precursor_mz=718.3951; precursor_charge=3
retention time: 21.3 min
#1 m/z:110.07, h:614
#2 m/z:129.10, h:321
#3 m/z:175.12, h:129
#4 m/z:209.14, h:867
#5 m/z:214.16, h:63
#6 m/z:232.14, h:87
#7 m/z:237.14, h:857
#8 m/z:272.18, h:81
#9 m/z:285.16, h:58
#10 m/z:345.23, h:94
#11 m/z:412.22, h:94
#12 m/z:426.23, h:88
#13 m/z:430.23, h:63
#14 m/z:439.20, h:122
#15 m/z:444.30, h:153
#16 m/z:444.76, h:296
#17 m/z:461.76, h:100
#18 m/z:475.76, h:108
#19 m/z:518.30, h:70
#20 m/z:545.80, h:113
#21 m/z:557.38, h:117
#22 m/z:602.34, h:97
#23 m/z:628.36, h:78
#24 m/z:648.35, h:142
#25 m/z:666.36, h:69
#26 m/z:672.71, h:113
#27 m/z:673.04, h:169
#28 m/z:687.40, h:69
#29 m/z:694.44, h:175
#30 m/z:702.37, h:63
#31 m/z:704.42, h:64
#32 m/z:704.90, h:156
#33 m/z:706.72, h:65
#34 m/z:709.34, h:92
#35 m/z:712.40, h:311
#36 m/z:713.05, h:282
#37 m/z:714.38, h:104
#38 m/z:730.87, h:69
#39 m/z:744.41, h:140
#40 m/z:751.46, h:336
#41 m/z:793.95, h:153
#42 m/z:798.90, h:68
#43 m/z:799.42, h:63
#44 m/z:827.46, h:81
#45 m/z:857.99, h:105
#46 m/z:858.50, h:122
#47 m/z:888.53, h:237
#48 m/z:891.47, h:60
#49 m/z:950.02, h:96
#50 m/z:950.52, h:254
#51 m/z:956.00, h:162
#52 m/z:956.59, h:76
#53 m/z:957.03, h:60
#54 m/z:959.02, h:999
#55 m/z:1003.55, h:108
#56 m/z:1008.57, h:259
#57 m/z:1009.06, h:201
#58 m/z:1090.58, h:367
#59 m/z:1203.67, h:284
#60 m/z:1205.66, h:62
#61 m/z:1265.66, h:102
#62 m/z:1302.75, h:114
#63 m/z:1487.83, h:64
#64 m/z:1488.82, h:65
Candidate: HVSDKVNAVISDHGHIVLGR
P(correct): 0.99
Competing matches: n/a
PTMs: none; Molecular formula: C93H153N31O28; Precursor error: +6.2 ppm; Bond coverage: 18 of 19; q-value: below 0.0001; Residues whose order the peaks leave open: S3-D4
Marked peaks:
110.07  imm. H
175.12  y1
209.14  a2
232.14  y2
237.14  b2
285.16  int. VNA
345.23  y3
426.23  b8²⁺
430.23  int. VSDK
439.20  b4
444.30  y4
444.76  y8²⁺
475.76  b9²⁺
545.80  y10²⁺
557.38  y5
602.34  y11²⁺
648.35  b6-H2O
666.36  b6
672.71  y19³⁺
673.04  y19³⁺ 13C
687.40  y13²⁺
694.44  y6
712.40  precursor-H2O³⁺
744.41  y14²⁺
751.46  y7
793.95  y15²⁺
798.90  b15²⁺
857.99  y16²⁺
888.53  y8
950.02  y18-H2O²⁺
950.52  b9
959.02  y18²⁺
1003.55  y9
1008.57  y19²⁺
1090.58  y10
1203.67  y11
1265.66  b12
1302.75  y12
1487.83  y14
1488.82  y14 13C

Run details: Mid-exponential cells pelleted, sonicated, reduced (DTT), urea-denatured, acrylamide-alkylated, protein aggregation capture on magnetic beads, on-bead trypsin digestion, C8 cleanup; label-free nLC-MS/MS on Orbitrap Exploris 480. Sample details: material: cells; genotype: wild type; treatment: electron donor: methanol; dose: 20 mM; medium: sulfate basal medium with cobalt and vitamin B12; time: mid-exponential phase. Proteins were proteolysed with trypsin. Acquired on Orbitrap Exploris 480 with HCD.